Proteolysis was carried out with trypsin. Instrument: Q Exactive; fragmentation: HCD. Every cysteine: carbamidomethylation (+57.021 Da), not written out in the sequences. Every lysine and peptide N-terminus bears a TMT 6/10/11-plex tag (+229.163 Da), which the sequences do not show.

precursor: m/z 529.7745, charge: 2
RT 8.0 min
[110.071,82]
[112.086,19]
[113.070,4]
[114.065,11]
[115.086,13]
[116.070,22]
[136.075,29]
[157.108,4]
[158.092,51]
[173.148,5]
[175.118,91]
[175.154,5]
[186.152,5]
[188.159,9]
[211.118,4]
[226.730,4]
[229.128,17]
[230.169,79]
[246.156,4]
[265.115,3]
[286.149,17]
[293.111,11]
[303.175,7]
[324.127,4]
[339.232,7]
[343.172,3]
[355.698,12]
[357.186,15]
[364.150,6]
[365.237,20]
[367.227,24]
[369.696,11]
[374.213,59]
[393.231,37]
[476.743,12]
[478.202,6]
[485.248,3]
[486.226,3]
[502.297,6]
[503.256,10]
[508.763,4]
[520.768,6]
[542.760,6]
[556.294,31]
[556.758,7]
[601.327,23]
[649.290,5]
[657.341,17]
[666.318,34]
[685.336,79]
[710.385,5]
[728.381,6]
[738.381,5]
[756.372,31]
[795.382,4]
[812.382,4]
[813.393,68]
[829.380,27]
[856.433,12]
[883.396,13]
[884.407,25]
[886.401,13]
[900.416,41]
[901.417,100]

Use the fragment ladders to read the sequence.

Converting the precursor at m/z 529.7745 (2+) to neutral mass gives 1057.534 Da.

The y-ion series, read from the C-terminus, with a start of 19.018 (water plus a proton):
y1 175.118: +156.100 = R
y2 246.156: +71.038 = A
y3 303.175: +57.019 = G
y4 374.213: +71.038 = A
y5 503.256: +129.043 = E
y6 666.318: +163.062 = Y
Remaining mass between the last y ion and MH+: 392.22 = Y with the terminal +229.16

b series | from N-terminus | start H+ (1.007):
b1 393.231: +392.224 = Y with the terminal +229.16
b2 556.294: +163.063 = Y
b3 685.336: +129.042 = E
b4 756.372: +71.036 = A
b5 813.393: +57.021 = G
Going from the last b ion to the whole peptide (MH+ minus water): 227.14 = a gap that may be A + R, or L/I + N, or Q + V (this step gives no order)

So the match is YYEAGAR, and its mass works out to 1057.540 Da.

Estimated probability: 99%
Ions assigned: 175.118 y1+ | 246.156 y2+ | 303.175 y3+ | 374.213 y4+ | 503.256 y5+ | 666.318 y6+ | 393.231 b1+ | 556.294 b2+ | 685.336 b3+ | 756.372 b4+ | 813.393 b5+ | 157.108 y1-H2O+ | 158.092 y1-NH3+ | 229.128 y2-NH3+ | 286.149 y3-NH3+ | 357.186 y4-NH3+ | 485.248 y5-H2O+ | 486.226 y5-NH3+ | 649.290 y6-NH3+ | 795.382 b5-H2O+ | 365.237 a1+ | 657.341 a3+ | 728.381 a4+ | 520.768 prec-H2O++ | 265.115 int. YE-CO | 293.111 int. YE | 364.150 int. YEA | 112.086 imm. R-NH3 | 136.075 imm. Y | 230.169 whole tag